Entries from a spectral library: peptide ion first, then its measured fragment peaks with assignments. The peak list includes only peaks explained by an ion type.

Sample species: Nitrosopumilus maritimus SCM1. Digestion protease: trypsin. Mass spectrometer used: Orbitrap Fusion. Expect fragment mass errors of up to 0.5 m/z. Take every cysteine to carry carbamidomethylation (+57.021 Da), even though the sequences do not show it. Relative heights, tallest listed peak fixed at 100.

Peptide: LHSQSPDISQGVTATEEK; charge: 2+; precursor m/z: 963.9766
223.19	13	a2
234.14	25	b2-NH3
251.13	100	b2
258.09	6	y2-H2O
276.18	13	y2
320.20	9	b3-H2O
338.20	22	b3
387.17	7	y3-H2O
405.22	6	y3
448.26	11	b4-H2O
466.29	15	b4
506.26	18	y4
535.28	20	b5-H2O
553.32	24	b5
554.29	10	b5 isotope
577.33	10	y5
650.35	6	b6
678.34	21	y6
765.32	10	b7
834.43	17	y8
835.44	7	y8 isotope
878.45	16	b8
879.47	8	b8 isotope
898.40	6	y17-H2O++
907.49	22	y17++
955.03	27	p-H2O++
1049.57	29	y10
1050.51	19	y10 isotope
1093.59	6	b10
1150.69	6	b11
1162.60	13	y11
1163.68	11	y11 isotope
1249.64	15	b12
1250.64	6	b12 isotope
1374.69	56	y13
1375.76	57	y13 isotope
1461.74	27	y14
1462.77	24	y14 isotope
1572.78	8	y15-NH3
1589.69	7	y15
1659.79	7	y16-NH3
1660.70	8	y16-NH3 isotope
1676.91	31	y16
Estimated confidence: 0.99

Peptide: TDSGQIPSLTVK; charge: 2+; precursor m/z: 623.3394
129.03	15	y1-H2O
147.07	11	y1
189.06	21	a2
217.07	39	b2
246.19	9	y2
304.17	8	b3
343.18	9	b4-H2O
347.31	8	y3
471.22	13	b5-H2O
489.19	13	b5
490.19	5	b5 isotope
574.36	6	a6
584.32	7	b6-H2O
602.31	11	b6
644.49	100	y6
645.44	46	y6 isotope
739.51	11	y7-H2O
757.52	33	y7
758.55	14	y7 isotope
868.50	6	y8-NH3
885.62	5	y8
942.64	10	y9
1029.61	21	y10
1030.63	15	y10 isotope
Estimated confidence: 0.99

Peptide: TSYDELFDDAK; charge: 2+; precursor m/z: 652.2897
120.11	20	imm F
129.08	12	y1-H2O
136.07	100	imm Y
147.08	10	y1
161.09	50	a2
171.05	7	b2-H2O
189.14	53	b2
218.20	29	y2
333.20	23	y3
431.22	7	y4-NH3
448.29	29	y4
449.12	10	y4 isotope
467.24	8	b4
595.36	52	y5
708.43	43	y6
709.40	17	b6
819.48	11	y7-H2O
837.47	53	y7
838.49	21	y7 isotope
952.52	91	y8
953.50	43	y8 isotope
1115.53	69	y9
1116.55	45	y9 isotope
1202.60	16	y10
1203.62	9	y10 isotope
Estimated confidence: 0.99

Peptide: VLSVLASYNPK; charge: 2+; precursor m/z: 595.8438
129.07	73	y1-H2O
136.08	100	imm Y
147.11	37	y1
185.15	60	a2
213.18	46	b2
244.18	20	y2
282.20	51	b3-H2O
300.18	26	b3
358.23	32	y3
381.23	23	b4-H2O
608.40	26	y5
679.40	59	y6
792.48	60	y7
793.48	20	y7 isotope
891.52	22	y8
978.59	68	y9
Estimated confidence: 0.99

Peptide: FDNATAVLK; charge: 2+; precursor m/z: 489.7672
129.14	40	y1-H2O
147.13	43	y1
235.15	85	a2
260.20	43	y2
263.13	52	b2
359.31	31	y3
430.27	33	y4 or b4-H2O
480.78	47	p-H2O++
531.42	82	y5
602.41	39	y6
699.51	15	y7-NH3
716.50	100	y7
717.49	37	y7 isotope
831.52	75	y8
832.50	35	b8
833.43	13	b8 isotope
Estimated confidence: 0.99

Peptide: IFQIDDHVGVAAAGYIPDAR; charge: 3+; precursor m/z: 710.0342
233.20	61	a2
246.18	80	y2
261.13	25	b2
389.22	31	b3
441.23	15	y4-NH3
458.28	100	y4
459.29	21	y4 isotope
502.31	12	b4
513.31	10	b9++
571.40	28	y5
572.33	11	y5 isotope
598.35	22	b11++
734.40	29	y6
735.46	10	y6 isotope
791.45	81	y7
792.47	52	y7 isotope
862.49	56	y8
863.53	23	y8 isotope
870.44	21	y17++
933.52	37	y9
934.95	13	y18++
1004.49	18	y10
1025.48	21	b9
1124.58	18	b10
1160.63	34	y12
1161.70	13	y12 isotope
1195.61	12	b11
Estimated confidence: 0.99